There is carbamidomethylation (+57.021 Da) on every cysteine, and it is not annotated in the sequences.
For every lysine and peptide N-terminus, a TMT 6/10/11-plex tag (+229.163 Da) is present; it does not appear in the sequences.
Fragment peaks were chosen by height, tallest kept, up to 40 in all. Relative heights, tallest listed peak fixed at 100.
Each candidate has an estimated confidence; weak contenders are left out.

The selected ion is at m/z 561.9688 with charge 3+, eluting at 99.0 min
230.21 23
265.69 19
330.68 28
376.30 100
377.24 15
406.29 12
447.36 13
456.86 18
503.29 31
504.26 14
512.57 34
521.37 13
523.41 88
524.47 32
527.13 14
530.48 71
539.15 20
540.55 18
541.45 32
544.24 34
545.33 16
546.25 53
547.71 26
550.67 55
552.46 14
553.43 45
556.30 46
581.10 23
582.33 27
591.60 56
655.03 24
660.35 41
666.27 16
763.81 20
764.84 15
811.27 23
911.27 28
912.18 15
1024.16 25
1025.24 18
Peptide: SADYMNLHFK, 0.98
Mods: only the fixed ones | Theoretical neutral mass: 1682.8856 Da | Mass error: -0.6 ppm | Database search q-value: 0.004 | Observed mass: 1682.885 Da | Stretches of unproven order: S1-D3, M5-N6
Assignments: 330.68 [y3++] | 376.30 [y1] | 377.24 [y1 isotope] | 447.36 [b6-H2O++] | 503.29 [b3] | 512.57 [b7++] | 523.41 [y2] | 524.47 [y2 isotope] | 556.30 [precursor-H2O+++] | 581.10 [b8++] | 591.60 [y7++] | 655.03 [b9++] | 660.35 [y3] | 666.27 [b4] | 911.27 [b6] | 912.18 [b6 isotope]

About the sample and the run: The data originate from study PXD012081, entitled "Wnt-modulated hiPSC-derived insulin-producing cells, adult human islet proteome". Species: Homo sapiens. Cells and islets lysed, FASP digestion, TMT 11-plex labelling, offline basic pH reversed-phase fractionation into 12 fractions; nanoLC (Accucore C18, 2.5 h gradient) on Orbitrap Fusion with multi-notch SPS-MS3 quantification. Conditions of this sample: run type: fraction series; material: hiPSC-derived pancreatic endocrine cells and adult pancreatic islets (mixed in TMT pool); extract: basic pH reversed-phase peptide fraction. The peptides result from digestion with trypsin. Peptides were fragmented with CID and the spectra were recorded on Orbitrap Fusion. Fragments were measured at unit resolution, so match them within 0.5 m/z.